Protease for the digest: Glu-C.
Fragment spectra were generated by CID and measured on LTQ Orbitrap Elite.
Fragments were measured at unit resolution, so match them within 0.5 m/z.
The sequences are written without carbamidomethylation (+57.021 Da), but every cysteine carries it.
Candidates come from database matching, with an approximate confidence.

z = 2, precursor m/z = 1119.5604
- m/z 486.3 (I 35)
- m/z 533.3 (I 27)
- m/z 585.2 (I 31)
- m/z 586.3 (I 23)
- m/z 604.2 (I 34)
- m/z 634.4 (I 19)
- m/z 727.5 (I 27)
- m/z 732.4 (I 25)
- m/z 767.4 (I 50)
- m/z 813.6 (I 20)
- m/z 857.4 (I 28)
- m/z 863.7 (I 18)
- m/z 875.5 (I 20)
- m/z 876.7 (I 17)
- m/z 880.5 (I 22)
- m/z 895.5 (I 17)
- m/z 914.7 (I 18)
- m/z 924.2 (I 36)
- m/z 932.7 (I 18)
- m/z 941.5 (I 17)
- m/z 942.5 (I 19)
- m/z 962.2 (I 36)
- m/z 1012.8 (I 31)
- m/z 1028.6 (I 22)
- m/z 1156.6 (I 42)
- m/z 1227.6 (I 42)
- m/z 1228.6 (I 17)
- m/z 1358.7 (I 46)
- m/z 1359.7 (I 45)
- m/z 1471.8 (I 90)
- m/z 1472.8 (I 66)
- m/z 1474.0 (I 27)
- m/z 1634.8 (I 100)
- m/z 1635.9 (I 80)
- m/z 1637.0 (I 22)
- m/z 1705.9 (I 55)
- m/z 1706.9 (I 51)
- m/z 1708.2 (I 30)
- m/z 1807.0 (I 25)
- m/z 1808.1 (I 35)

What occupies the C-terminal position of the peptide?
E = glutamate.

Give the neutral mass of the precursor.
A neutral mass of 2237.106 Da follows from (m/z − 1.00728) × 2.

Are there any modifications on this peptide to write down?
None to report.

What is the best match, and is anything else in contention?
TITGPKSQGASQAMLYATGLNE (0.99)

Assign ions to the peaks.
533.3 y5; 604.2 y6; 727.5 b15-H2O 2+; 767.4 y7; 813.6 b8; 880.5 y8; 932.7 b19 2+; 941.5 b10; 962.2 y19 2+; 1012.8 y20 2+; 1028.6 b11; 1156.6 b12; 1227.6 b13; 1228.6 b13 iso1; 1358.7 b14; 1359.7 b14 iso1; 1471.8 b15; 1472.8 b15 iso1; 1634.8 b16; 1635.9 b16 iso1; 1705.9 b17; 1706.9 b17 iso1; 1807.0 b18

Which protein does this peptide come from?
Dihydroxy-acid dehydratase, mitochondrial (SPAC17G8.06c, Q10318), residues 43 to 64.

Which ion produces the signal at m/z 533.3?
The ion observed at m/z 533.3 is y5. It represents the last 5 residues (TGLNE), charge 1+.

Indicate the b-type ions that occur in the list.
b8, b10, b11, b12, b13, b14, b15, b16, b17, b18 and b19.